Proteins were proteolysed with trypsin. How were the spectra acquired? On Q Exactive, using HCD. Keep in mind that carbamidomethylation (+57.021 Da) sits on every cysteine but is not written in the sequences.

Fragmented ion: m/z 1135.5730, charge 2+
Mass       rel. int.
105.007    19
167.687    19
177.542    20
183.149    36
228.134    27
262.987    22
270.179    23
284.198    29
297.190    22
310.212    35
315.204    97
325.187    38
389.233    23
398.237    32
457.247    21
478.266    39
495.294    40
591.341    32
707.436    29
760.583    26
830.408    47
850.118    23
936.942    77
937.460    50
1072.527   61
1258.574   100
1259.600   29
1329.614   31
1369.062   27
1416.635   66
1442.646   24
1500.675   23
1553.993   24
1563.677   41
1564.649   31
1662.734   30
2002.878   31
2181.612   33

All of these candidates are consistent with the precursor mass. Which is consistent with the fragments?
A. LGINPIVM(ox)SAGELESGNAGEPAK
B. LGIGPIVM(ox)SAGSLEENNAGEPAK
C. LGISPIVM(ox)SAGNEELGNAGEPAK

Candidate A. Ion matches (b and y): 13 for A, 3 for B and 2 for C.

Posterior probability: 99%
Annotated peaks:
- 315.204: y3 +PAK
- 830.408: y9
- 1072.527: y11 +LE
- 1258.574: y13 +GE
- 1329.614: y14 +A
- 1416.635: y15 +S
- 1563.677: y16 +M(ox)
- 1662.734: y17 +V
- 936.942: y19++ +PI
- 284.198: b3 +LGI
- 398.237: b4 +N
- 495.294: b5 +P
- 707.436: b7 +IV
- 297.190: y3-H2O
- 478.266: b5-NH3
- 591.341: b6-NH3
- 310.212: PIV internal